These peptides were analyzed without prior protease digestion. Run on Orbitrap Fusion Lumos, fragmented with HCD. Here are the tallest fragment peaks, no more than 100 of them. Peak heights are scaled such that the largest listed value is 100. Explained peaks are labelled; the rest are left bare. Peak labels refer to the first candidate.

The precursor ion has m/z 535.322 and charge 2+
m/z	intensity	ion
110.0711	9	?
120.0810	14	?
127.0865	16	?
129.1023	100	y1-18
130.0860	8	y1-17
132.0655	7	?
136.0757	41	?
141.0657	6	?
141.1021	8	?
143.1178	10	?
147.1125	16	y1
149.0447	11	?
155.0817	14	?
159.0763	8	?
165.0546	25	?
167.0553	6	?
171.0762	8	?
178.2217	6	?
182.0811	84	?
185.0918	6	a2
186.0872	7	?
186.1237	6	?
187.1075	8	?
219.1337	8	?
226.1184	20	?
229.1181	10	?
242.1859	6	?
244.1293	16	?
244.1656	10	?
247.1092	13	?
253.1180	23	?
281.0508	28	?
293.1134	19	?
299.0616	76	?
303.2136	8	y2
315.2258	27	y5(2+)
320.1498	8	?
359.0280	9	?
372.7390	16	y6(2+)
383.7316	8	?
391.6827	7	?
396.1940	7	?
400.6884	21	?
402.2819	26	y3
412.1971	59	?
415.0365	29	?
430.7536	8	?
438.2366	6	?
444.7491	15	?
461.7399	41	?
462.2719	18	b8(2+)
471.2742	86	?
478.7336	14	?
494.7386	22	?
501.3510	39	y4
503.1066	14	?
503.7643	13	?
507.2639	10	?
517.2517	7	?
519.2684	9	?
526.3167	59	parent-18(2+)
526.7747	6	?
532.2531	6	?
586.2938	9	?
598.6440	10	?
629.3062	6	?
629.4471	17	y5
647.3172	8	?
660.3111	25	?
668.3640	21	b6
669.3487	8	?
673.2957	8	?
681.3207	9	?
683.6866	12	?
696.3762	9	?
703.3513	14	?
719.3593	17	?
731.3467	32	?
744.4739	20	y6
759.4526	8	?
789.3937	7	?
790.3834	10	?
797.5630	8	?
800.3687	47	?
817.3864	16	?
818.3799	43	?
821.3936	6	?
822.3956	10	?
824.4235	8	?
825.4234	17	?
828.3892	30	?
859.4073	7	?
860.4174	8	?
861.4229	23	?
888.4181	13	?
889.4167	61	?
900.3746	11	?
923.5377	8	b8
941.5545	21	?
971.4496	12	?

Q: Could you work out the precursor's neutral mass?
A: Taking the proton mass 1.00728 off the m/z and then multiplying by 2 gives 1068.629 Da.

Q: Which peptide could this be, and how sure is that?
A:
- (-17.03)-QTLDKVVRK - almost certain, 99%

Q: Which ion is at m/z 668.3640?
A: Peak at m/z 668.3640, assigned b6: the first 6 residues (QTLDKV), charge 1+.